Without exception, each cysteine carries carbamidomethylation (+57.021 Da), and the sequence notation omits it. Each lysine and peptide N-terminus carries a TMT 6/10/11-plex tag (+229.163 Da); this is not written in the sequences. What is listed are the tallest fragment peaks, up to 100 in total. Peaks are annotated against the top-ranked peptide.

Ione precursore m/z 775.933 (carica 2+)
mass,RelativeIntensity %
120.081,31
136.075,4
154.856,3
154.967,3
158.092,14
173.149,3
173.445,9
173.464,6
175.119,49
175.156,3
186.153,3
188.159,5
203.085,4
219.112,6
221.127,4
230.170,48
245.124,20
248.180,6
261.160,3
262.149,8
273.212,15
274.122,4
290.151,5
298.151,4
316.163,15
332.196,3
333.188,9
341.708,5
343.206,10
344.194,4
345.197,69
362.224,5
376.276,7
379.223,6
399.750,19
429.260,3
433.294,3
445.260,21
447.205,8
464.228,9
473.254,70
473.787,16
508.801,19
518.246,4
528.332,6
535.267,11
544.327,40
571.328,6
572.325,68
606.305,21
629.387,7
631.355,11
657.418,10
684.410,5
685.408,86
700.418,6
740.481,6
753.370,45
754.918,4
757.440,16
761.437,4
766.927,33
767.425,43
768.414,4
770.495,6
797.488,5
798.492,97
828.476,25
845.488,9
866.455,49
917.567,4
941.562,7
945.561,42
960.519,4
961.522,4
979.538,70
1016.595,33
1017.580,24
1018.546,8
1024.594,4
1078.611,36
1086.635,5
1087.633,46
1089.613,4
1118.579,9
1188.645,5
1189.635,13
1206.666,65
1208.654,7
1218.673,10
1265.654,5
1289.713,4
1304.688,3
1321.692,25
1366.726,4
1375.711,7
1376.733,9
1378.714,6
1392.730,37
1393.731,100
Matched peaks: 120.081 is imm(F); 158.092 is y1-17; 175.119 is y1; 203.085 is AM internal; 219.112 is FA internal; 230.170 is whole tag; 245.124 is y2-17; 261.160 is LF internal; 262.149 is y2; 274.122 is AAM internal; 290.151 is FAA internal; 316.163 is y3-17; 332.196 is LFA internal; 333.188 is y3; 345.197 is b1; 445.260 is a2; 447.205 is y4-17; 464.228 is y4; 473.254 is b2; 535.267 is y5; 544.327 is a3; 572.325 is b3; 606.305 is y6; 657.418 is a4; 685.408 is b4; 753.370 is y7; 766.927 is prec-18^2; 767.425 is prec-17^2; 770.495 is a5; 798.492 is b5; 866.455 is y8; 917.567 is a6; 945.561 is b6; 961.522 is y9-18; 979.538 is y9; 1016.595 is b7; 1078.611 is y10; 1087.633 is b8; 1188.645 is y11-18; 1189.635 is y11-17; 1206.666 is y11; 1218.673 is b9; 1289.713 is b10; 1376.733 is b11
Top hit: DQVLLFAAMASR - 0.99
Formula: C66[13C]4H116N17[15N]O19S
Backbone bonds with an ion: 11 of 11
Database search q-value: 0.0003

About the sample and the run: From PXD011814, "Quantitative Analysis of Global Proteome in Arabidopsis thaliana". Taxonomy: Arabidopsis thaliana. Liquid nitrogen grinding, urea lysis, TCA precipitation, trypsin digestion, TMT 6-plex labelling, high pH RP-HPLC into 18 fractions, nanoLC-MS/MS on Q Exactive with EASY-nLC 1000. Conditions of this sample: material: seedling. Protease used: trypsin. Measured on Q Exactive (HCD).